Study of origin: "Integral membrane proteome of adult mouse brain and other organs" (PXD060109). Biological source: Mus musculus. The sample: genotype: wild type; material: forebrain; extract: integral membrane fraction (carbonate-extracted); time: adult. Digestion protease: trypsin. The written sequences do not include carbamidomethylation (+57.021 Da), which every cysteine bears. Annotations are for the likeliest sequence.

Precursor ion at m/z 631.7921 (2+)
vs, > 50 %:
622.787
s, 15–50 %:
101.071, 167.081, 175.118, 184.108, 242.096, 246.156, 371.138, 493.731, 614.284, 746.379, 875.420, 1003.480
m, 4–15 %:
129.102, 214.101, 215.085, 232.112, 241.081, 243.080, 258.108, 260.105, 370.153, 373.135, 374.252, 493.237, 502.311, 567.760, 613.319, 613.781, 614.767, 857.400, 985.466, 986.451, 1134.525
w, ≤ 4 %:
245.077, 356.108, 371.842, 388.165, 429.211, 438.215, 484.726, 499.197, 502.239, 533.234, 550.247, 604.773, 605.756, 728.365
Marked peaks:
a1: 101.071
y1: 175.118
a2: 232.112
b2-H2O: 242.096
b2-NH3: 243.080
internal ED: 245.077
y2: 246.156
internal QE: 258.108
b2: 260.105
b3-H2O: 370.153
b3-NH3: 371.138
internal QED: 373.135
y3: 374.252
b3: 388.165
y7-H2O^2: 429.211
y7^2: 438.215
y8-H2O^2: 493.237
y8-NH3^2: 493.731
b4-H2O: 499.197
y8^2: 502.239
y4: 502.311
y9^2: 567.760
prec-H2O^2: 622.787
y6-H2O: 728.365
y6: 746.379
y7-H2O: 857.400
y7: 875.420
y8-H2O: 985.466
y8-NH3: 986.451
y8: 1003.480
y9: 1134.525
Peptide: QMQEDEQKAR
Conf.: very high
Monoisotopic mass: 1261.5721 Da; Intensity explained: 78%; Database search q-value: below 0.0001; Protein: Paralemmin-1 (Palm, Q9Z0P4); Residues: 73-82; Observed mass: 1261.570 Da